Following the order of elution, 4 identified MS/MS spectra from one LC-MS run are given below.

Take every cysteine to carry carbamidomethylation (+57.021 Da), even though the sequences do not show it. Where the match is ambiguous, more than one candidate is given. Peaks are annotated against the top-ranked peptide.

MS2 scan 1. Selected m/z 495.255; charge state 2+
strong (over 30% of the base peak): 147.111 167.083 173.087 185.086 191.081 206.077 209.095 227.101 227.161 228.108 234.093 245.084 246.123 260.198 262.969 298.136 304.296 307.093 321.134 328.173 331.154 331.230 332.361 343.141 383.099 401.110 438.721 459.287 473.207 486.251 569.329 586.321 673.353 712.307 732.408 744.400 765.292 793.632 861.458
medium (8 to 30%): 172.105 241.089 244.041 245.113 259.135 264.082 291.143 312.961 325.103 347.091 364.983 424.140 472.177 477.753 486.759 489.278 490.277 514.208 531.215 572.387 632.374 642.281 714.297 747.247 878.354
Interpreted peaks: 147.111 y1, 260.198 y2, 331.230 y3, 459.287 y4, 572.387 y5, 732.408 y6, 861.458 y7, 531.215 b4, 401.110 b3-NH3, 712.307 b6-H2O, 486.251 parent-H2O^2
Peptide candidates: {"QECIQAIK": 0.99}

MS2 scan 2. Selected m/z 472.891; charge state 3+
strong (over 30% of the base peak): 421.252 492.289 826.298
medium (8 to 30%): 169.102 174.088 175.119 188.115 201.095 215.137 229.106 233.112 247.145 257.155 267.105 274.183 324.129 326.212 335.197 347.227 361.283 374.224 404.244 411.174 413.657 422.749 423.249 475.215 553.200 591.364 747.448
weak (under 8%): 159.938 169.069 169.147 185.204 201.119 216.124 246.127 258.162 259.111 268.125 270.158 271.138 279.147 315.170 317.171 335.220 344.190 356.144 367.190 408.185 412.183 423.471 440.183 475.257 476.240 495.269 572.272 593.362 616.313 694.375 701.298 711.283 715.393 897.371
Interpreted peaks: 175.119 y1, 274.183 y2, 421.252 y3, 492.289 y4, 591.364 y5, 572.272 y11^2, 411.174 b3, 711.283 b7, 356.144 b7^2, 826.298 b8, 413.657 b8^2, 257.155 y2-NH3, 475.257 y4-NH3, 246.127 a2, 324.129 HEG internal
Peptide candidates: {"CLHEGGGDVAFVR": 0.99}

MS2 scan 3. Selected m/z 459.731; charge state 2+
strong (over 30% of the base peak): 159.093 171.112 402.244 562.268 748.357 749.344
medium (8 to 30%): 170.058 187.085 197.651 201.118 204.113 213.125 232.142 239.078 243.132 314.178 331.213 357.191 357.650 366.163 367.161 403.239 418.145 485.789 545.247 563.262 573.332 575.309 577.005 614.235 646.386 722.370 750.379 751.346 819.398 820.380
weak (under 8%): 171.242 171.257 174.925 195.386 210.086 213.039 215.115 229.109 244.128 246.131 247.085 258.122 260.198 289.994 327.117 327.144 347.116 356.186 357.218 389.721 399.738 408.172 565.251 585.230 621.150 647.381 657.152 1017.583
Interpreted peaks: 232.142 y2, 331.213 y3, 402.244 y4, 562.268 y5, 748.357 y6, 819.398 y7, 171.112 b2, 357.191 b3, 215.115 y2-NH3, 314.178 y3-NH3, 545.247 y5-NH3, 366.163 y6-NH3^2, 258.122 AW internal, 347.116 WC internal, 159.093 W immonium
Peptide candidates: {"VAWCAVGR": 0.99}

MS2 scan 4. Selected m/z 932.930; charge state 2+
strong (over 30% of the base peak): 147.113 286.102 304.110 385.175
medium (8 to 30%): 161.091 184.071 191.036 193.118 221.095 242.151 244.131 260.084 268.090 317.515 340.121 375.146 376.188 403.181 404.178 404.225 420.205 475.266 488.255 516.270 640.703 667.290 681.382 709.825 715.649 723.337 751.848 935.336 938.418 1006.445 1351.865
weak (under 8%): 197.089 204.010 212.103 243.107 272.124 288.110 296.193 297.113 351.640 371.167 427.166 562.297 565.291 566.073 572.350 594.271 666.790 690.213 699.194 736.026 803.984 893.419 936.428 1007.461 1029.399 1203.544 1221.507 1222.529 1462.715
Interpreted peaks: 147.113 y1, 404.225 y3, 475.266 y4, 1006.445 y10, 1462.715 y14, 304.110 b3, 403.181 b4, 516.270 b5, 1203.544 y12-H2O, 666.790 y13-NH3^2, 723.337 y14-NH3^2, 286.102 b3-H2O, 385.175 b4-H2O, 242.151 LQ internal, 243.107 QN internal, 667.290 y13-NH3^2 13C
Peptide candidates: {"DSTVLQNTNGGSSEAWAK": 0.90}

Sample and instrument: Protease: trypsin.